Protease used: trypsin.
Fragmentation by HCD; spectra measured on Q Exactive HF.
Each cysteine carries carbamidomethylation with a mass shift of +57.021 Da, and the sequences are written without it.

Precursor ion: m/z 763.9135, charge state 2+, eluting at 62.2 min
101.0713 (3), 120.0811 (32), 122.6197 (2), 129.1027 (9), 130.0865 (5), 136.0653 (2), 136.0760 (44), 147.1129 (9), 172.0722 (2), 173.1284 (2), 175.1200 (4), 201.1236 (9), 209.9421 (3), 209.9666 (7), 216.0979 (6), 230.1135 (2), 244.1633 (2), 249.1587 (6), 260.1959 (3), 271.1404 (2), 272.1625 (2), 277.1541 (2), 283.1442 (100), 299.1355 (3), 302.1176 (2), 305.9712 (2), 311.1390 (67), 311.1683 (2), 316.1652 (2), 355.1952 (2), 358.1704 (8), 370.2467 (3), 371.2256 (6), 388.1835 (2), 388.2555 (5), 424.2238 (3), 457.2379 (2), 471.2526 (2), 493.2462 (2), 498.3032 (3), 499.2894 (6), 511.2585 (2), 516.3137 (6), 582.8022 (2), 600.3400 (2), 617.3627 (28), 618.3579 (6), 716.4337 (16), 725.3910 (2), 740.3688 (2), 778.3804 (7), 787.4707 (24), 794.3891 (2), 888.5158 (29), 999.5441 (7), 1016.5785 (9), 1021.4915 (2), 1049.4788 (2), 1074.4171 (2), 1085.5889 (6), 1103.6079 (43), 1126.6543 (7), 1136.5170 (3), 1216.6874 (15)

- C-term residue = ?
  Lysine (K).

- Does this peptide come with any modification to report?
  Modifications to report: none.

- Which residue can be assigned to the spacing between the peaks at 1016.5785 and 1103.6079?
  Delta = 87.0294; match: serine (S) (residue mass 87.0320).

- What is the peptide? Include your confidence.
  FYISQTAVTQQIK 0.99

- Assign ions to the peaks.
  [(101.0713, "Q immonium"), (120.0811, "F immonium"), (129.1027, "y1-H2O"), (130.0865, "y1-NH3"), (136.0760, "Y immonium"), (147.1129, "y1"), (173.1284, "internal IS-CO"), (201.1236, "internal IS"), (216.0979, "internal SQ"), (230.1135, "internal QT"), (249.1587, "internal YI-CO"), (260.1959, "y2"), (272.1625, "internal TAV"), (277.1541, "internal YI"), (283.1442, "a2"), (311.1390, "b2"), (358.1704, "internal TQQ"), (370.2467, "y3-H2O"), (371.2256, "y3-NH3"), (388.1835, "internal SQTA"), (388.2555, "y3"), (424.2238, "b3"), (457.2379, "internal VTQQ"), (493.2462, "b4-H2O"), (498.3032, "y4-H2O"), (499.2894, "y4-NH3"), (511.2585, "b4"), (516.3137, "y4"), (600.3400, "y5-NH3"), (617.3627, "y5"), (716.4337, "y6"), (740.3688, "b6"), (787.4707, "y7"), (888.5158, "y8"), (999.5441, "y9-NH3"), (1016.5785, "y9"), (1085.5889, "y10-H2O"), (1103.6079, "y10"), (1216.6874, "y11")]

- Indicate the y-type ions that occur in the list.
  y1, y2, y3, y4, y5, y6, y7, y8, y9, y10 and y11.

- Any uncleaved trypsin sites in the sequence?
  Missed sites: 0.

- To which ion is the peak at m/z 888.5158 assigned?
  m/z: 888.5158 | Ion: y8 | Description: the last 8 residues (TAVTQQIK), charge 1+